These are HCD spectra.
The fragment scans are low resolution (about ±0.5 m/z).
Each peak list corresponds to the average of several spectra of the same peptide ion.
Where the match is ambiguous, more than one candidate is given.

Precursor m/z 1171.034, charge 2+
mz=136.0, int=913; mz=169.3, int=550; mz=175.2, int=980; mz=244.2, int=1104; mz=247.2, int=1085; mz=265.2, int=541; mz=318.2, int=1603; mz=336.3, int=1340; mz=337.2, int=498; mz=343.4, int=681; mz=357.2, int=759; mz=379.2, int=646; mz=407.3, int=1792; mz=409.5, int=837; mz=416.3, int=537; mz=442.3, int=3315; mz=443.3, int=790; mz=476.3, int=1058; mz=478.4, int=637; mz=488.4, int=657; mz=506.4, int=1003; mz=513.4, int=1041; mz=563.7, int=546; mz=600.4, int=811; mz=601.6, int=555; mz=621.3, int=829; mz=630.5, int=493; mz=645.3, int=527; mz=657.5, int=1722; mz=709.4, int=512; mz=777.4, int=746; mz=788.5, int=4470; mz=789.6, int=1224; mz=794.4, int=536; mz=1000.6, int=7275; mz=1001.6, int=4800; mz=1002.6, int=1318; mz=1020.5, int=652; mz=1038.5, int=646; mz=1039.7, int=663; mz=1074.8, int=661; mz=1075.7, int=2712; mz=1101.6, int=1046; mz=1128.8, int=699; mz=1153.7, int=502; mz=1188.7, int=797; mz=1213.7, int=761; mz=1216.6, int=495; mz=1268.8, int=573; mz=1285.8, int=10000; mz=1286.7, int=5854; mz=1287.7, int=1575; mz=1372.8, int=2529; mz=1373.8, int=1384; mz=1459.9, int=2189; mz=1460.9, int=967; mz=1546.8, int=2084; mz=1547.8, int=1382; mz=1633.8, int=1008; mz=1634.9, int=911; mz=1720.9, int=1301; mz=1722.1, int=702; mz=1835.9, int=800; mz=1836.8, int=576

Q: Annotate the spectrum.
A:
175.2 y1 +R
442.3 y4 +PAV
513.4 y5 +A
600.4 y6 +S
657.5 y7 +G
788.5 y8 +M
1000.6 y10 +PD
1101.6 y11 +T
1188.7 y12 +S
1285.8 y13 +P
1372.8 y14 +S
1459.9 y15 +S
1546.8 y16 +S
1633.8 y17 +S
1720.9 y18 +S
1835.9 y19 +D
265.2 b2 +YT
336.3 b3 +A
407.3 b4 +A
506.4 b5 +V
621.3 b6 +D
1153.7 b12
1268.8 y13-17
247.2 b2-18
318.2 b3-18
488.4 b5-18
777.4 b8-18
1038.5 b11-18
379.2 a4
478.4 a5
443.3 y4 13C
789.6 y8 13C
1001.6 y10 13C
1286.7 y13 13C
1373.8 y14 13C
1460.9 y15 13C
1547.8 y16 13C
1634.9 y17 13C
1722.1 y18 13C
1836.8 y19 13C

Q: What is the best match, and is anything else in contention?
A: YTAAVDSSSSSPSTPDMGSAPAVR
Estimated probability: 0.99
Competing matches: none

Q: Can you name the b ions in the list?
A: b2, b3, b4, b5, b6 and b12.

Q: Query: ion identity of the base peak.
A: m/z 1285.8 represents y13, namely the last 13 residues (PSTPDMGSAPAVR), charge 1+.

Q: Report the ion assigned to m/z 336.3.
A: What appears at m/z 336.3 is b3, namely the first 3 residues (YTA), charge 1+.